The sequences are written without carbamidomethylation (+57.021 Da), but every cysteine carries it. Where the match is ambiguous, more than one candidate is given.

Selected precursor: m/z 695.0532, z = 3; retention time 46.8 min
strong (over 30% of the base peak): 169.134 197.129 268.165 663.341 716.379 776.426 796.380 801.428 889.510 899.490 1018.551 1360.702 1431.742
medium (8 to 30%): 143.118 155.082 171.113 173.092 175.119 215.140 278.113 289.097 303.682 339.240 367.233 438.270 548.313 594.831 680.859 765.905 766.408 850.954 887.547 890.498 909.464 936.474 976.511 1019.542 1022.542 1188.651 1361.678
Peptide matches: {"ATLPVAVAGDGIEIIDSTGKR": 0.99}
Mods: none; Calculated mass: 2082.1321 Da; Error: +2.7 ppm; Share of listed intensity explained: 81%; Cleavages seen: 14 of 20; Observed mass: 2082.138 Da
Ions assigned:
143.118: int VA-CO
155.082: b_2-H2O
169.134: int PV-CO
171.113: int VA
173.092: b_2
175.119: y_1
197.129: int PV
215.140: int TL
268.165: b_3-H2O
367.233: int PVAV
438.270: int PVAVA
548.313: y_5
594.831: y_11^2
663.341: y_6
680.859: y_13^2
716.379: y_14^2
765.905: y_15^2
766.408: y_15^2+i
776.426: y_7
801.428: y_16^2
850.954: y_17^2
889.510: y_8
899.490: y_18^2
1018.551: y_9
1188.651: y_11
1360.702: y_13
1431.742: y_14

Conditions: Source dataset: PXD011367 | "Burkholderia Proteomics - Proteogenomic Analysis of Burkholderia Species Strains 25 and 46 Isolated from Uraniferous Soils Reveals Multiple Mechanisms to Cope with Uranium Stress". Species of origin: Burkholderia sp. H5.7(2011). Sample conditions: strain: SRS-46; genome: SAMN08567954; material: cells; treatment: uranyl nitrate; dose: 1000 µM uranium; time: 1 day; medium: 4 M medium with 0.04% yeast extract. The proteins had been digested by trypsin. MS instrument: Q Exactive.